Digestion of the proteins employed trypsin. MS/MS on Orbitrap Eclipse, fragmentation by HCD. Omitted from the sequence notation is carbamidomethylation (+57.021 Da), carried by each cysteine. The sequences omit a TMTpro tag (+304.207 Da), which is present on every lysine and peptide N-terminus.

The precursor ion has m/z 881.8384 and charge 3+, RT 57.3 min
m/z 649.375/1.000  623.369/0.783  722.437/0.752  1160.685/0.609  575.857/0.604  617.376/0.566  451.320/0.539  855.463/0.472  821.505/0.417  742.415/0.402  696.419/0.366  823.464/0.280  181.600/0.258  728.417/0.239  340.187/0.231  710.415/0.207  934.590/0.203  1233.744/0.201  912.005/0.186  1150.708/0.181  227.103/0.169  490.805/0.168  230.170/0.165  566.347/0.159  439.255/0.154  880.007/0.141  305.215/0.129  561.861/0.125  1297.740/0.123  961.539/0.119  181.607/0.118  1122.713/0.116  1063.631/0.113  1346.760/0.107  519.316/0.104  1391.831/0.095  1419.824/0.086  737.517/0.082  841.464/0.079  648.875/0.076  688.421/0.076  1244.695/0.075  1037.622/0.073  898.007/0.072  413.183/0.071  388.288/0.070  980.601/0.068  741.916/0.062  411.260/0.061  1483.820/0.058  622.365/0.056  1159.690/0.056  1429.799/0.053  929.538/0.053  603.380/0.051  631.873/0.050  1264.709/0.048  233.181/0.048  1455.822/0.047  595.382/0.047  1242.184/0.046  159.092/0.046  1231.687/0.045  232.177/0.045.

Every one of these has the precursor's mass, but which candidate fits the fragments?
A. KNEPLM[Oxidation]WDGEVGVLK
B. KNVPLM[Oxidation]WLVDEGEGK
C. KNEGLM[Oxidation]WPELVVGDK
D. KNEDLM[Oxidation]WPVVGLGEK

Candidate C.

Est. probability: 0.99
Peak annotations: 451.320 = y1, 566.347 = y2, 623.369 = y3, 722.437 = y4, 821.505 = y5, 411.260 = y5²⁺, 934.590 = y6, 1063.631 = y7, 1160.685 = y8, 1346.760 = y9, 737.517 = b1, 980.601 = b3, 490.805 = b3²⁺, 1037.622 = b4, 519.316 = b4²⁺, 1150.708 = b5, 575.857 = b5²⁺, 1297.740 = b6, 649.375 = b6²⁺, 1483.820 = b7, 742.415 = b7²⁺, 855.463 = b9²⁺, 912.005 = b10²⁺, 961.539 = b11²⁺, 1429.799 = y10-CH4SO, 1233.744 = b6-CH4SO, 1419.824 = b7-CH4SO, 1122.713 = a5, 1455.822 = a7, 227.103 = internal-PE, 340.187 = internal-PEL, 413.183 = internal-WPE, 439.255 = internal-PELV, 159.092 = immonium W, 305.215 = tag ion